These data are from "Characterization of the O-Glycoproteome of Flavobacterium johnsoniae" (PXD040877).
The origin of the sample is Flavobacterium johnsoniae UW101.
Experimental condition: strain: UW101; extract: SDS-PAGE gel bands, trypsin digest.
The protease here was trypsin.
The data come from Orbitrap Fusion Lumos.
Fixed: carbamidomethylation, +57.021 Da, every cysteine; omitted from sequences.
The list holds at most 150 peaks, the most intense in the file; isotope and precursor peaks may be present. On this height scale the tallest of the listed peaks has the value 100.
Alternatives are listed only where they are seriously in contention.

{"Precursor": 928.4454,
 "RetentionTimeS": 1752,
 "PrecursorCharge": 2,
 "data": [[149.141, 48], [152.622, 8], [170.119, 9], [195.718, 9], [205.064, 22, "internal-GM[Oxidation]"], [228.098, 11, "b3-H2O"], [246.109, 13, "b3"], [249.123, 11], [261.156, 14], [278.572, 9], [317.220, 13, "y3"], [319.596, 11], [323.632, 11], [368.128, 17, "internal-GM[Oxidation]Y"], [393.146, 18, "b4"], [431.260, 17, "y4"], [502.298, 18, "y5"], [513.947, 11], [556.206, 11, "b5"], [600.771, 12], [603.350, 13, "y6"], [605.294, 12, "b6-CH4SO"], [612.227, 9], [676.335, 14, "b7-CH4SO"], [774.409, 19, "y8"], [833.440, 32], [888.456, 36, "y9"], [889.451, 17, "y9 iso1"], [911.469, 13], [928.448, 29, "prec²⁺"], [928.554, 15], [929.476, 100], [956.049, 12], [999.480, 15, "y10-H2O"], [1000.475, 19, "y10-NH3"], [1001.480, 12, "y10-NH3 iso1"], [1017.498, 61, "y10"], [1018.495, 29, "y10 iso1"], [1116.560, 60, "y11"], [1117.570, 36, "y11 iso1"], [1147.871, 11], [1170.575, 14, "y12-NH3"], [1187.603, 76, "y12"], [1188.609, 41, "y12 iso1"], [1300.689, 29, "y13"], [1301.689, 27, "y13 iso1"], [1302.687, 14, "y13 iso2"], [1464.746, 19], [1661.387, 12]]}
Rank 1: STGM[Oxidation]YLAVENNGTANGLK
Reliability: almost certain, 99%
Formula: C77H126N22O29S | Calculated mass: 1854.8782 Da | Bonds covered: 12 of 17 | Source protein: Candidate beta-glycosidase glycoside hydrolase family 5 (Fjoh_1905, A5FIN0) | Location: 535-552 | Residues whose order the peaks leave open: S1-G3, N11-G12, G16-K18